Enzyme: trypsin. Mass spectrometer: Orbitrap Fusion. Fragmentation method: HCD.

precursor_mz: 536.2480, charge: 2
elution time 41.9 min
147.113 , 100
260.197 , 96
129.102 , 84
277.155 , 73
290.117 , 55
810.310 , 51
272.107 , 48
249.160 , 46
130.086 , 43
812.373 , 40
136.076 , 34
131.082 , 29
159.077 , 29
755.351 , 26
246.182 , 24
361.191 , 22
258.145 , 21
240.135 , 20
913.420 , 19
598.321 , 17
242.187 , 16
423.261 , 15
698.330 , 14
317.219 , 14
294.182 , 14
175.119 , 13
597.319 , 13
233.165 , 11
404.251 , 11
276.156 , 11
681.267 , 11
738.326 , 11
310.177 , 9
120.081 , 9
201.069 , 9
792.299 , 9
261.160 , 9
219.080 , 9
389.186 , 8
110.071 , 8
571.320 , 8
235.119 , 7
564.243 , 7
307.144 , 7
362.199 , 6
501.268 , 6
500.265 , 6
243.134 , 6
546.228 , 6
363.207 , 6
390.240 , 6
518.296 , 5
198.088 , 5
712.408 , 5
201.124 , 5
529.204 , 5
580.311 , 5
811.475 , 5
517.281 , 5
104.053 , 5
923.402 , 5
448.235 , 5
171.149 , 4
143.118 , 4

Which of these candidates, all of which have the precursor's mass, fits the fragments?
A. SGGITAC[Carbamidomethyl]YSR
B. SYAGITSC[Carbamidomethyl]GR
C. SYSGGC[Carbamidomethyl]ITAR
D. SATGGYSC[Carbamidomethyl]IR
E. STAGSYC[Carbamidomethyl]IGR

SATGGYSC[Carbamidomethyl]IR, candidate D.

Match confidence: 99%
Peak labels: a2 131.082, Y immonium 136.076, b2 159.077, y1 175.119, y3 448.235, y5 698.330, y6-17 738.326, y6 755.351, y7 812.373, y8 913.420